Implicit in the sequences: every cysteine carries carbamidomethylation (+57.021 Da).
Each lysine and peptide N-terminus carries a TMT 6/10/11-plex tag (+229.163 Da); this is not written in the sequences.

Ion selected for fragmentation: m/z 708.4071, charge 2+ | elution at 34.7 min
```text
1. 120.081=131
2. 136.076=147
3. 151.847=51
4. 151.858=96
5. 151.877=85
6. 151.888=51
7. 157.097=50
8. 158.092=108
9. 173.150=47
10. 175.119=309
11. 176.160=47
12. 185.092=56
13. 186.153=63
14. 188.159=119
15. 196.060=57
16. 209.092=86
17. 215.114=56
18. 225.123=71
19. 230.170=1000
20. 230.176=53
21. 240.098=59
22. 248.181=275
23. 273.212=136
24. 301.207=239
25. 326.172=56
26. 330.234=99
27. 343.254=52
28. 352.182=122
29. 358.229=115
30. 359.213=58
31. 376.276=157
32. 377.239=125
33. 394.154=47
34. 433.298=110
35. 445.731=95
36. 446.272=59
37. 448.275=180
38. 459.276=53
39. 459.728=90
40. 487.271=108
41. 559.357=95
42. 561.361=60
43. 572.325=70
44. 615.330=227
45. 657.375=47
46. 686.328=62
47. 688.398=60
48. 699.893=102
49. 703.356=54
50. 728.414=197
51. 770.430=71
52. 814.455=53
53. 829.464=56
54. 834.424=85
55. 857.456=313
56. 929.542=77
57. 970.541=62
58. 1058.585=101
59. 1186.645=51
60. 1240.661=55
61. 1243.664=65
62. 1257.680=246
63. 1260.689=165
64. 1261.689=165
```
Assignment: QEQLELTLGR - 99%
Modified residues: only the fixed ones; Chemical formula: C58[13C]4H107N16[15N]O20; Mass error: +1.0 ppm; Explained intensity: 43%; Bonds covered: 7 of 9; Protein match: Microtubule-actin cross-linking factor 1 (Macf1, D3ZHV2); Protein positions: 3158-3167; Taxon: Rattus norvegicus; Neutral mass: 1414.800 Da
Peak annotations:
```text
1. 120.081=131 <n/a>
2. 136.076=147 <n/a>
3. 151.847=51 <n/a>
4. 151.858=96 <n/a>
5. 151.877=85 <n/a>
6. 151.888=51 <n/a>
7. 157.097=50 <n/a>
8. 158.092=108 <y1-NH3>
9. 173.150=47 <n/a>
10. 175.119=309 <y1>
11. 176.160=47 <n/a>
12. 185.092=56 <n/a>
13. 186.153=63 <n/a>
14. 188.159=119 <n/a>
15. 196.060=57 <n/a>
16. 209.092=86 <n/a>
17. 215.114=56 <y2-NH3>
18. 225.123=71 <n/a>
19. 230.170=1000 <cleaved tag>
20. 230.176=53 <n/a>
21. 240.098=59 <n/a>
22. 248.181=275 <n/a>
23. 273.212=136 <n/a>
24. 301.207=239 <n/a>
25. 326.172=56 <n/a>
26. 330.234=99 <a1>
27. 343.254=52 <n/a>
28. 352.182=122 <n/a>
29. 358.229=115 <b1>
30. 359.213=58 <n/a>
31. 376.276=157 <n/a>
32. 377.239=125 <n/a>
33. 394.154=47 <n/a>
34. 433.298=110 <n/a>
35. 445.731=95 <n/a>
36. 446.272=59 <y4>
37. 448.275=180 <n/a>
38. 459.276=53 <a2>
39. 459.728=90 <n/a>
40. 487.271=108 <b2>
41. 559.357=95 <y5>
42. 561.361=60 <n/a>
43. 572.325=70 <n/a>
44. 615.330=227 <b3>
45. 657.375=47 <n/a>
46. 686.328=62 <n/a>
47. 688.398=60 <y6>
48. 699.893=102 <precursor-NH3++>
49. 703.356=54 <n/a>
50. 728.414=197 <b4>
51. 770.430=71 <n/a>
52. 814.455=53 <n/a>
53. 829.464=56 <a5>
54. 834.424=85 <n/a>
55. 857.456=313 <b5>
56. 929.542=77 <y8>
57. 970.541=62 <b6>
58. 1058.585=101 <y9>
59. 1186.645=51 <n/a>
60. 1240.661=55 <n/a>
61. 1243.664=65 <n/a>
62. 1257.680=246 <n/a>
63. 1260.689=165 <n/a>
64. 1261.689=165 <n/a>
```

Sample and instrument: Derived from Rattus norvegicus. Sample details: material: whole brain. Cleaved with trypsin. Spectra were acquired by HCD fragmentation; the instrument was Orbitrap Fusion.